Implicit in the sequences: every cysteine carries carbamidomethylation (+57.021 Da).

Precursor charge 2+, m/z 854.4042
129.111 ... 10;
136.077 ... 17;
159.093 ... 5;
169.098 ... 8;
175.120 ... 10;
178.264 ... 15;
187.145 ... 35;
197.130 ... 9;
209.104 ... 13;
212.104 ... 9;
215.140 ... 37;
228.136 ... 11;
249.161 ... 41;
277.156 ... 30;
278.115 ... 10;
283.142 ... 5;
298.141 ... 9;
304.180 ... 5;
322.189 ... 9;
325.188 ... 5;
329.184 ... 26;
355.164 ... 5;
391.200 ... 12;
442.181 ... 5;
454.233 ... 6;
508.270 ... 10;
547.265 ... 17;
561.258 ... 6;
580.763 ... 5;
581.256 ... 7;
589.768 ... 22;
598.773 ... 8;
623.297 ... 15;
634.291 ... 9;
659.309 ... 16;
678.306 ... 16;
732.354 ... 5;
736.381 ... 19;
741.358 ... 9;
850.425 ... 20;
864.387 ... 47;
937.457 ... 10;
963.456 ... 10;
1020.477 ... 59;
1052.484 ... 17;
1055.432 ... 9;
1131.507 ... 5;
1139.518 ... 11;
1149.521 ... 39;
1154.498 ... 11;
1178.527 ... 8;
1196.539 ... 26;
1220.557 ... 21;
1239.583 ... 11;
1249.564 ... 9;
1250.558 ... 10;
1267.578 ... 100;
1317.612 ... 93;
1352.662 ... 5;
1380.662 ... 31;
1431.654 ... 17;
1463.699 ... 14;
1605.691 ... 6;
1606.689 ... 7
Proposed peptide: LYNPAEGVWMGWER (0.99)
PTMs: none | Chemical formula: C79H110N20O21S | Precursor mass error: +3.7 ppm | Explained intensity: 46% | Cleavages seen: 10 of 13 | Organism: Rhizobium etli | Order taken from the database: L1-Y2, G11-E13
Peak annotations:
136.08 → imm Y
159.09 → imm W
169.10 → PA internal
175.12 → y(1)
212.10 → NP internal
249.16 → a(2)
277.16 → b(2)
278.12 → YN internal
283.14 → NPA internal
298.14 → PAE internal
355.16 → PAEG internal
391.20 → b(3)
454.23 → PAEGV internal
547.27 → y(4)
659.31 → y(11)++
678.31 → y(5)
864.39 → y(6)
963.46 → y(7)
1020.48 → y(8)
1131.51 → y(9)-H2O
1149.52 → y(9)
1220.56 → y(10)
1317.61 → y(11)
1431.65 → y(12)

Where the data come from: Derived from Rhizobium etli CFN 42. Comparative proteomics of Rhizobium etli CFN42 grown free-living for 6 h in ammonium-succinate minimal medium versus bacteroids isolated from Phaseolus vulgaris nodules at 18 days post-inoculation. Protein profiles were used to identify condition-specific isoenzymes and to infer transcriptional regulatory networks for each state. The sample: strain: CFN42; material: bacteroids from root nodules; setting: symbiosis with Phaseolus vulgaris; time: 18 days post-inoculation. For digestion, trypsin was used. The fragmentation method was HCD, and the measurements were made on LTQ.